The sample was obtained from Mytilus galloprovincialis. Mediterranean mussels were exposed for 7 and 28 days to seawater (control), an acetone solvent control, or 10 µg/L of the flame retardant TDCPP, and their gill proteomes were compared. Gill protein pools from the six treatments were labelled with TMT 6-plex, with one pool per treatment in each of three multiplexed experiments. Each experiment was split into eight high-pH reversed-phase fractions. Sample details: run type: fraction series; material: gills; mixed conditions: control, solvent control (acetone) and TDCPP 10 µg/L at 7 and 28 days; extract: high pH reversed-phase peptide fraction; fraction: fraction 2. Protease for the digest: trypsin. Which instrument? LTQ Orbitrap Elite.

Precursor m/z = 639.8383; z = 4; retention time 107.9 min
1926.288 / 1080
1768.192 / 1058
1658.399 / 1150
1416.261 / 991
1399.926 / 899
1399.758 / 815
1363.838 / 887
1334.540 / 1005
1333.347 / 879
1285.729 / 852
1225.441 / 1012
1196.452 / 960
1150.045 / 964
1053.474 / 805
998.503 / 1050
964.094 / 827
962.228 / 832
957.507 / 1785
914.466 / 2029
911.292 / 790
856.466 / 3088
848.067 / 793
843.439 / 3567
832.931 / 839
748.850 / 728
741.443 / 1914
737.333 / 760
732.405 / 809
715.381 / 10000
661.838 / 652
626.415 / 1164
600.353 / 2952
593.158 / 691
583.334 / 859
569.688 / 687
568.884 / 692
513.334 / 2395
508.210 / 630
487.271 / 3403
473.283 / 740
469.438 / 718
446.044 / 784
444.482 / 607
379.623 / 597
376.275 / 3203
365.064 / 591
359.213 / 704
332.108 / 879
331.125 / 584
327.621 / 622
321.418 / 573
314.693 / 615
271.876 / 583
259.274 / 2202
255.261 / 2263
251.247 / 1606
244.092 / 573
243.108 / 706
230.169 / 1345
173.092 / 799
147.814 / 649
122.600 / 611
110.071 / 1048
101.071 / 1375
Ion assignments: y1 +K[TMT6plex] = 376.28, y2 +H = 513.33, y3 +I = 626.42, y4 +D = 741.44, y5 +N[Deamidated] = 856.47, y6 +T = 957.51, b1 +[TMT6plex]-E = 359.21, b2 +Q = 487.27, b3 +L = 600.35, b4 +D = 715.38, b5 +Q = 843.44, b6 +A = 914.47, b3-NH3 = 583.33, b7-NH3 = 998.50, int AT = 173.09, int NQ = 243.11, int DQ = 244.09, int TN[Deamidated]D = 332.11, immonium Q = 101.07, immonium H = 110.07, whole tag = 230.17
Interpretation: [TMT6plex]-EQLDQATAANQSLTN[Deamidated]DIHK[TMT6plex] (near certain, 99%)
Mods: a TMT 6/10/11-plex tag on the N-terminus, deamidation on N15 and a TMT 6/10/11-plex tag on K19; Chemical formula: C102[13C]8H180N28[15N]2O39; Bonds covered: 12 of 18; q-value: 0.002; Protein match: Rootletin (MGAL_10B030738, A0A8B6DTX0); Position in protein: 279-297; Precursor neutral mass: 2555.324 Da